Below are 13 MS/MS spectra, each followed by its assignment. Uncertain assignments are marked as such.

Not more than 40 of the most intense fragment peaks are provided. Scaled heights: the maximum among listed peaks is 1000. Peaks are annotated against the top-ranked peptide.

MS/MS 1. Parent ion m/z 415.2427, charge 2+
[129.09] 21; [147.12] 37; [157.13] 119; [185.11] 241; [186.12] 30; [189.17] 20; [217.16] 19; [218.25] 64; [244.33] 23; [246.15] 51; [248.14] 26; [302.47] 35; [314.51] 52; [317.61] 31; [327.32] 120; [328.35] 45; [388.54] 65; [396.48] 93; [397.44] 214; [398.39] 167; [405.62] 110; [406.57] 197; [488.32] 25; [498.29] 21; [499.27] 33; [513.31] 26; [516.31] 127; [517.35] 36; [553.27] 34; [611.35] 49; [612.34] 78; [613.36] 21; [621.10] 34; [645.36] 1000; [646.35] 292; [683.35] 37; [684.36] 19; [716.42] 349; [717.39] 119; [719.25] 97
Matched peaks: y1 +K (147.12); y2 +A (218.25); y5 +QAV (516.31); y6 +E (645.36); y7 +A (716.42); b2 +IA (185.11); b5 +EQA (513.31); b6 +V (612.34); b7 +A (683.35); y1-H2O (129.09); y5-H2O (498.29); y5-NH3 (499.27); a2 (157.13); p-H2O^2 (406.57); y5 iso1 (517.35); b6 iso1 (613.36); y6 iso1 (646.35); b7 iso1 (684.36); y7 iso1 (717.39)
Interpretation: IAEQAVAK (very high, 99%)
Protein: ATP synthase subunit b (atpF, P27181)

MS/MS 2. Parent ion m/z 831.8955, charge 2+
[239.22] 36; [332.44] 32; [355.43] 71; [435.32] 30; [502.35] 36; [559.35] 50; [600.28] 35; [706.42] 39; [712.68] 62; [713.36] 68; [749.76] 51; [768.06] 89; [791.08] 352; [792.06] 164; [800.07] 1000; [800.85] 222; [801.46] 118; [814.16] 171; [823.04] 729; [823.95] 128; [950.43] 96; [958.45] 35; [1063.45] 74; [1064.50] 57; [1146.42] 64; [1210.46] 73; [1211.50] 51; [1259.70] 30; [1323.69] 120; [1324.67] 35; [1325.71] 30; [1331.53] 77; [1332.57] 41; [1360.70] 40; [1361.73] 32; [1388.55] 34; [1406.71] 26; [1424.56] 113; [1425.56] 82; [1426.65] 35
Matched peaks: y5 (502.35); y6 +G (559.35); y7 +M(ox) (706.42); y9 +DE (950.43); y10 +L (1063.45); y11 +M(ox) (1210.46); y12 +L (1323.69); y13 +T (1424.56); b2 +TH (239.22); b5 +TLM(ox) (600.28); b6 +L (713.36); b12 (1331.53); b13 +G (1388.55); y13-H2O (1406.71); b4-H2O (435.32); p-H2O^2 (823.04); y10 iso1 (1064.50); y11 iso1 (1211.50); y12 iso1 (1324.67); b12 iso1 (1332.57); y13 iso1 (1425.56)
Interpretation: THTLM(ox)LDEM(ox)GGIGQK (very high, 99%)
Protein: NAD(P)H-quinone oxidoreductase chain 4-1 (ndhD1, P32421)

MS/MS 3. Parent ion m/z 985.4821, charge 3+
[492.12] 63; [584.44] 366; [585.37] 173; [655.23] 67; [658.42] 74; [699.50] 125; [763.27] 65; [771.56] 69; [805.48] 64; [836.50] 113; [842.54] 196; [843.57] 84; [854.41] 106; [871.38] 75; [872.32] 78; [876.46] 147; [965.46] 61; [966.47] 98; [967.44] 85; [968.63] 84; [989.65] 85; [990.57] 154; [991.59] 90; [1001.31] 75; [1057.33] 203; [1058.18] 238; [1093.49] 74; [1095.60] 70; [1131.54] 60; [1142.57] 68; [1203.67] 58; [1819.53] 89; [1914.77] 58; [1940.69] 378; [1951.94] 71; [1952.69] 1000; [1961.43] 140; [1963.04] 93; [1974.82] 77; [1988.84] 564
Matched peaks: y5 (584.44); y6 +D (699.50); y9^2 +PAD (492.12); y10 +I (1095.60); y19^2 (1057.33); b8 (771.56); b9 +A (842.54); b10 +F (989.65); y9-NH3 (965.46); y5 iso1 (585.37); b9 iso1 (843.57)
Interpretation: AIPLGGYVAFPDDDPDSEIPADDPNLLK (high, 90%)
Protein: Putative zinc metalloprotease slr1821 (slr1821, P73714)

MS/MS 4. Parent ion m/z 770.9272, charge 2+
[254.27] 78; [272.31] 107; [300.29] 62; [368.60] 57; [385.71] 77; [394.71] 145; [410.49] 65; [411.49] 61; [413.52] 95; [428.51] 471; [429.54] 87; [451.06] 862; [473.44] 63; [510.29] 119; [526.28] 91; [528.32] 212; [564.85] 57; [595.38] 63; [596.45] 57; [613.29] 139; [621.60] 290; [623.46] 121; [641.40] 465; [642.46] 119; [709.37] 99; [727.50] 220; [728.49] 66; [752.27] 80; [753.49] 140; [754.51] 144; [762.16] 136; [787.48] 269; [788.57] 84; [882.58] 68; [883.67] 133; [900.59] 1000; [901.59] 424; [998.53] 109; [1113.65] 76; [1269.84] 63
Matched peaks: y3 +RPR (428.51); y6 +PFD (787.48); y6^2 (394.71); y7 +I (900.59); y7^2 (451.06); y9^2 +LD (564.85); y10^2 +I (621.60); b3 +IGE (300.29); b4 +I (413.52); b6 +LD (641.40); b7 +I (754.51); b9 +PF (998.53); b10 +D (1113.65); b11 +R (1269.84); y2-H2O (254.27); y3-H2O (410.49); y7-H2O (882.58); y7-NH3 (883.67); b6-H2O (623.46); y2 or a3 (272.31); b5 or y4-NH3 (526.28); p-H2O^2 (762.16); y3 iso1 (429.54); b6 iso1 (642.46); y6 iso1 (788.57); y7 iso1 (901.59)
Interpretation: IGEILDIPFDRPR (very high, 99%)
Protein: Nitrate transport protein NrtD (nrtD, P73449)

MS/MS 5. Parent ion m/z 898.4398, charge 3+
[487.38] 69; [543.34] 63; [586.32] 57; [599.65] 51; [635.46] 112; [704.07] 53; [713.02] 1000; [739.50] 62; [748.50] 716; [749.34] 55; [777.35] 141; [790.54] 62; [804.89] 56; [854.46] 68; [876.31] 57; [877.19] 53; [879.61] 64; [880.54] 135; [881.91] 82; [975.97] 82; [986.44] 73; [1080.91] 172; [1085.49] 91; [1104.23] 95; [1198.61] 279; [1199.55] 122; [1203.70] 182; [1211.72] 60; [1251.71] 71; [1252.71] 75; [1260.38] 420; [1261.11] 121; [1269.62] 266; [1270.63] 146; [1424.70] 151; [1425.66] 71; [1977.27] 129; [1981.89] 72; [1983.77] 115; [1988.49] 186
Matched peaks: y5 (586.32); y7 +GF (790.54); y13 (1424.70); y13^2 (713.02); y14^2 +A (748.50); y15^2 +I (804.89); y19^2 (975.97); y24^2 (1211.72); y25^2 +V (1261.11); b11 (986.44); b12 +V (1085.49); b12^2 (543.34); b13 +I (1198.61); b14 +A (1269.62); b14^2 (635.46); b25^2 (1203.70); b26^2 +I (1260.38); y13-H2O^2 (704.07); y14-H2O^2 (739.50); y22^2 or b23^2 (1104.23); b13 iso1 (1199.55); b14 iso1 (1270.63); y13 iso1 (1425.66)
Interpretation: TAVSQANAGADVIAPSGMM(ox)DGFVQAIR (low, 45%) or TAVSQANAGADVIAPSGM(ox)MDGFVQAIR (low, 40%)
Localization is not certain.
Protein: Delta-aminolevulinic acid dehydratase (hemB, P77969)

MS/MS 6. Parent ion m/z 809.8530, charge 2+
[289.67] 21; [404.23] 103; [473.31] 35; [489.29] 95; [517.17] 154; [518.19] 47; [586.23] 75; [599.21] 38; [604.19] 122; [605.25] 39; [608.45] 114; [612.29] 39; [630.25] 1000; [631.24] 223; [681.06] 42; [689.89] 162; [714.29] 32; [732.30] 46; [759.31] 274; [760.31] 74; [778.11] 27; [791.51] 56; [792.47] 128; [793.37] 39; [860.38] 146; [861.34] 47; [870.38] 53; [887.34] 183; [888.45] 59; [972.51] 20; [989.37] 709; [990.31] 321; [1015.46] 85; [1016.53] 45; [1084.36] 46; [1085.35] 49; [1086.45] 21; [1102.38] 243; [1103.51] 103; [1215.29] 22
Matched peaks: y5 (630.25); y6 +E (759.31); y7 +Q (887.34); y8 +Q (1015.46); y9 +S (1102.38); y10^2 +L (608.45); y11^2 +Y (689.89); b4 (517.17); b5 +S (604.19); b6 +Q (732.30); b7 +Q (860.38); b8 +E (989.37); b9 +P (1086.45); y5-H2O (612.29); y7-NH3 (870.38); y9-H2O (1084.36); y9-NH3 (1085.35); b5-H2O (586.23); b6-H2O (714.29); b8-NH3 (972.51); a4 (489.29); y3 or b3 (404.23); b4 iso1 (518.19); b5 iso1 (605.25); y5 iso1 (631.24); y6 iso1 (760.31); b7 iso1 (861.34); y7 iso1 (888.45); b8 iso1 (990.31); y8 iso1 (1016.53); y9 iso1 (1103.51)
Interpretation: (pyro)-QEYLSQQEPEDNR (very high, 99%)
Protein: Slr1512 protein (slr1512, P73953)

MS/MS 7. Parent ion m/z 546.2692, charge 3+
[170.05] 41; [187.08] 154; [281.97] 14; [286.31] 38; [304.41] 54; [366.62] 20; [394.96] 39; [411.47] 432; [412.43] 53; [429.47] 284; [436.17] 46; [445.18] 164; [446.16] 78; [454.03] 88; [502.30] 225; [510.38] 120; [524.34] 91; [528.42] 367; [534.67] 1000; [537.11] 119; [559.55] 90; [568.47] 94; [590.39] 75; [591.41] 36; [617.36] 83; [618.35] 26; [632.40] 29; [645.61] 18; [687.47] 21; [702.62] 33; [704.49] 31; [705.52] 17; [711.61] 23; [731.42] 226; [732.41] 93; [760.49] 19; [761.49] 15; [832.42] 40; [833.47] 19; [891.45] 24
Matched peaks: y5 (502.30); y6 +D (617.36); y7 +N (731.42); y8 +T (832.42); y10^2 +NT (524.34); y13^2 +NFL (711.61); b5 (590.39); b6 +N (704.49); b8^2 +TT (454.03); b10^2 +ND (568.47); y2-NH3 (187.08); b6-NH3 (687.47); b10-H2O^2 (559.55); b8-H2O^2 or b8-NH3^2 (445.18); b5 iso1 (591.41); y6 iso1 (618.35); b6 iso1 (705.52); y7 iso1 (732.41); y8 iso1 (833.47)
Interpretation: SKNFLNTTNDPNSGK (very high, 99%)
Protein: Photosystem I reaction center subunit III (psaF, P29256)

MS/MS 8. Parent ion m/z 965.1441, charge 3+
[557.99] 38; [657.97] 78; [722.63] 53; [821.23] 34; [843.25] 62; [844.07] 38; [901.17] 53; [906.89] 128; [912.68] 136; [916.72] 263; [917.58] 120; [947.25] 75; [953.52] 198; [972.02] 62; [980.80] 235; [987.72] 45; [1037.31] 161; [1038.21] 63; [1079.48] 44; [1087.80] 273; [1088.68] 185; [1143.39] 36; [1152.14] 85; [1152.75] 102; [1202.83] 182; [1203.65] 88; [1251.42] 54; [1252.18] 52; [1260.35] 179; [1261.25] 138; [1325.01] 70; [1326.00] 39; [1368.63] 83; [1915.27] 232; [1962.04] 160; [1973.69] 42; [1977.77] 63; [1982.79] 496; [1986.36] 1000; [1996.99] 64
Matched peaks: y9 (987.72); y12^2 +AQK (657.97); y13^2 +E (722.63); y15^2 +QL (843.25); y18^2 +LQF (1037.31); y19^2 +T (1087.80); y20^2 +E (1152.14); y21^2 +T (1202.83); y22^2 +D (1260.35); y24^2 +SE (1368.63); y24^3 (912.68); b8 (821.23); b18 (1977.77); y16^2 or y8 (916.72); y17^2 or b18-H2O^2 (980.80)
Interpretation: SASEDTETLQFQLEAQKAETQALQAR (very high, 99%)
Protein: Sll1665 protein (sll1665, P72805)

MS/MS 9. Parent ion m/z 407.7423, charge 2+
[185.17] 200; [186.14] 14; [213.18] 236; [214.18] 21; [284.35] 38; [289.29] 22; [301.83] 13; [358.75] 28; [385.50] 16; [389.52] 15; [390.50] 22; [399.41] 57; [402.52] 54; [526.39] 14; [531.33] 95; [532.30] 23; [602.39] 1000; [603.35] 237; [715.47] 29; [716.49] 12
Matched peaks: y2 +NR (289.29); y4 +EI (531.33); y5 +A (602.39); y6 +L (715.47); b2 +VL (213.18); b3 +A (284.35); b5 +EI (526.39); a2 (185.17); y4 iso1 (532.30); y5 iso1 (603.35); y6 iso1 (716.49)
Interpretation: VLAEINR (very high, 99%)
Protein: High-affinity Na(+)/H(+) antiporter NhaS3 (nhaS3, Q55190)

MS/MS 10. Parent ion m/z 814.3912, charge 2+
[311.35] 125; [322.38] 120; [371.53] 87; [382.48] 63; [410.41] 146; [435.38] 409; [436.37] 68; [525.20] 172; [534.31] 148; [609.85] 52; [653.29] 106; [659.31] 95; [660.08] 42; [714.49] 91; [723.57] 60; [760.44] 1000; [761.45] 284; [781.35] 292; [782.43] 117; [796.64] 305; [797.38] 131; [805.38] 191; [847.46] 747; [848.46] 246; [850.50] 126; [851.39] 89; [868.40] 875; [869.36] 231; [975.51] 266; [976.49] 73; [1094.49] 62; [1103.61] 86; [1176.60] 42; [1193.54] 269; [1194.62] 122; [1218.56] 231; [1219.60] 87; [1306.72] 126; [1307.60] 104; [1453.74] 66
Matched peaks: y3 +LM(ox)R (435.38); y4 +V (534.31); y6 +PE (760.44); y7 +S (847.46); y8 +Q (975.51); y9 +Q (1103.61); y10 +D (1218.56); y10^2 (609.85); y11^2 +V (659.31); y12^2 +Q (723.57); b3 +(pyro)-QAQ (311.35); b4 +V (410.41); b5 +D (525.20); b6 +Q (653.29); b7 +Q (781.35); b8 +S (868.40); b10 +PE (1094.49); b11 +V (1193.54); b12 +L (1306.72); b13 +M(ox) (1453.74); y12-H2O^2 (714.49); b11-NH3 (1176.60); p-H2O^2 (805.38); y3 iso1 (436.37); y6 iso1 (761.45); b7 iso1 (782.43); y7 iso1 (848.46); b8 iso1 (869.36); y8 iso1 (976.49); b11 iso1 (1194.62); y10 iso1 (1219.60); b12 iso1 (1307.60)
Interpretation: (pyro)-QAQVDQQSPEVLM(ox)R (very high, 99%)
Protein: Slr1276 protein (slr1276, P74188)

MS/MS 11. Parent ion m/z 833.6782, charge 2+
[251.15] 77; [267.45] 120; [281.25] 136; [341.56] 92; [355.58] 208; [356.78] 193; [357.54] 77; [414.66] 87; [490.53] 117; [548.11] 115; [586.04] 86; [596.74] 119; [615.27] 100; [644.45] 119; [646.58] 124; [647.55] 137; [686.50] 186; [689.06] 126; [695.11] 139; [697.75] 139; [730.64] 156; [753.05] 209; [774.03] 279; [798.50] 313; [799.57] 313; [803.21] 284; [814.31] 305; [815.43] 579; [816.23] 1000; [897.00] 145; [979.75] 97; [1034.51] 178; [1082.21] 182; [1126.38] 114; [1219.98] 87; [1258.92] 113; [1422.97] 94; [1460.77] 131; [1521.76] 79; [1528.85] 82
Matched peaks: -
Interpretation: no reliable match

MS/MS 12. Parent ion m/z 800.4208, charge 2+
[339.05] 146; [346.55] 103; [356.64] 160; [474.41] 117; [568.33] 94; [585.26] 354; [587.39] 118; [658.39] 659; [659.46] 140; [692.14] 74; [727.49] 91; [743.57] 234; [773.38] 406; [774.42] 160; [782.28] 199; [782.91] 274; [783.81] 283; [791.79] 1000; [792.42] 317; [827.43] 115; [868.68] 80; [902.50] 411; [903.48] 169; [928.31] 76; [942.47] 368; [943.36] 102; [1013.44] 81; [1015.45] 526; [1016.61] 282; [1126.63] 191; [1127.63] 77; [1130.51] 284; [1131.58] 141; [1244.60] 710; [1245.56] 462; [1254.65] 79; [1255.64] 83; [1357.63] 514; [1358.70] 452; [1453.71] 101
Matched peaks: y4 (474.41); y5 +L (587.39); y6 +A (658.39); y7 +D (773.38); y8 +E (902.50); y9 +L (1015.45); y10 +D (1130.51); y11 +N (1244.60); y12 +L (1357.63); y13^2 +K (743.57); b5 (585.26); b7 +LE (827.43); b8 +D (942.47); b9 +A (1013.44); b10 +L (1126.63); b11 +Q (1254.65); b12^2 +Q (692.14); b13 +A (1453.71); b13^2 (727.49); b3-NH3 (339.05); b5-NH3 (568.33); p-H2O^2 (791.79); y6 iso1 (659.46); y7 iso1 (774.42); y8 iso1 (903.48); b8 iso1 (943.36); y9 iso1 (1016.61); b10 iso1 (1127.63); y10 iso1 (1131.58); y11 iso1 (1245.56); y12 iso1 (1358.70)
Interpretation: NKLNDLEDALQQAK (very high, 99%)
Protein: Keratin, type II cytoskeletal 1 (KRT1, P04264)

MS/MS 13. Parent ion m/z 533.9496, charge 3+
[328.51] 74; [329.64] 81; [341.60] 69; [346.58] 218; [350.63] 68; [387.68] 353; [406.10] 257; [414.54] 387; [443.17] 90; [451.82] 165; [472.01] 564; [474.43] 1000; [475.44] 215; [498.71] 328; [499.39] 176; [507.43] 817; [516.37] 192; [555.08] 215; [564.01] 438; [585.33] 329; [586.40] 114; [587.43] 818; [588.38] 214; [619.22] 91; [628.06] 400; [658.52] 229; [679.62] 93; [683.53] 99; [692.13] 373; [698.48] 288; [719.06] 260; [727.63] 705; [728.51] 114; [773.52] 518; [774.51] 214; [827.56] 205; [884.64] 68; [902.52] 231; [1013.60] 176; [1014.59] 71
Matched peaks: y4 (474.43); y5 +L (587.43); y6 +A (658.52); y7 +D (773.52); y7^2 (387.68); y8 +E (902.52); y8^2 (451.82); y12^2 (679.62); b5 (585.33); b6 +L (698.48); b7 +E (827.56); b7^2 (414.54); b8^2 +D (472.01); b9 +A (1013.60); b9^2 (507.43); b10^2 +L (564.01); b11^2 +Q (628.06); b12^2 +Q (692.13); b13^2 +A (727.63); y8-H2O (884.64); b10-H2O^2 (555.08); y4 iso1 (475.44); b5 iso1 (586.40); y5 iso1 (588.38); y7 iso1 (774.51); b9 iso1 (1014.59)
Interpretation: NKLNDLEDALQQAK (very high, 99%)
Protein: Keratin, type II cytoskeletal 1 (KRT1, P04264)

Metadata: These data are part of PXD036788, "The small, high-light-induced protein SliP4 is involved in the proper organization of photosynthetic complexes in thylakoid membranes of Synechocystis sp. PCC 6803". Sample from Synechocystis sp. PCC 6803. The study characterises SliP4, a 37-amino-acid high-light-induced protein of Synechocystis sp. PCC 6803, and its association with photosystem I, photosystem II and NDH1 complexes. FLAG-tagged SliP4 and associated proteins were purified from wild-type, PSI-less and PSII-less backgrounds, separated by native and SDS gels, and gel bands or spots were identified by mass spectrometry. Digestion protease: trypsin. Note that the instrument was LTQ Orbitrap Velos. Expect fragment mass errors of up to 0.5 m/z.